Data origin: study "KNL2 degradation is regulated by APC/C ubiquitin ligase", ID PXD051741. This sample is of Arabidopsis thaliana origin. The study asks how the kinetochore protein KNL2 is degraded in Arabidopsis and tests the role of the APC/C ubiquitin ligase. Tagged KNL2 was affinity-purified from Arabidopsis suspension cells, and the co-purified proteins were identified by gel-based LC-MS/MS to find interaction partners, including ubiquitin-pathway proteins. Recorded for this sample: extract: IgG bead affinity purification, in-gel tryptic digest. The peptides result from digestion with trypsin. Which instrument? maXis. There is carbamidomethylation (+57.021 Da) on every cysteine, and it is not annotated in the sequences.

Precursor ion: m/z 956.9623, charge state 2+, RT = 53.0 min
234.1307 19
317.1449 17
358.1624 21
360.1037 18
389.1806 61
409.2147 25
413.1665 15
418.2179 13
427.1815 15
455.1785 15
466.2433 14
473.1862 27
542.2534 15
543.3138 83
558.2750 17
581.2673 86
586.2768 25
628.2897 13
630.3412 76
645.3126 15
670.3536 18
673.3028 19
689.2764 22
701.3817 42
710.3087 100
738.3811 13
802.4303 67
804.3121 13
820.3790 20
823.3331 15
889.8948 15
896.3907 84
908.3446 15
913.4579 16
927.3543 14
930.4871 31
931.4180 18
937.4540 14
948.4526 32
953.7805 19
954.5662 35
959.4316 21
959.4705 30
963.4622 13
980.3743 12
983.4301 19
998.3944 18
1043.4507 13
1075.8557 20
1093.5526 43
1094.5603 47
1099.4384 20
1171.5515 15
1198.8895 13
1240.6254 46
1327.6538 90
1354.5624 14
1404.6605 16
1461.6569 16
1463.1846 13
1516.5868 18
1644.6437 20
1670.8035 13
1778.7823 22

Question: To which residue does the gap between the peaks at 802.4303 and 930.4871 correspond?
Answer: A gap of 128.0568 fits glutamine (Q), residue mass 128.0586.

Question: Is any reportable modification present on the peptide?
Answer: No, nothing to report.

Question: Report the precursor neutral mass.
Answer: Multiplying (m/z − 1.00728) by 2 gives a neutral mass of 1911.910 Da.

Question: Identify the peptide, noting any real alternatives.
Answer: LEDDLSFYQTASPDIAK, confident

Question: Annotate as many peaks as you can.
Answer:
358.1624  b3
360.1037  int(EDD)
455.1785  b4-H2O
473.1862  b4
543.3138  y5
558.2750  a5
586.2768  b5
630.3412  y6
645.3126  a6
673.3028  b6
701.3817  y7
802.4303  y8
820.3790  b7
913.4579  y9-NH3
930.4871  y9
948.4526  precursor-NH3++
983.4301  b8
1093.5526  y10
1094.5603  y10 13C
1240.6254  y11
1327.6538  y12
1670.8035  y15

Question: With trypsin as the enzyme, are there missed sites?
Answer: Missed cleavages: none.

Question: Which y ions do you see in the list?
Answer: y5, y6, y7, y8, y9, y10, y11, y12 and y15.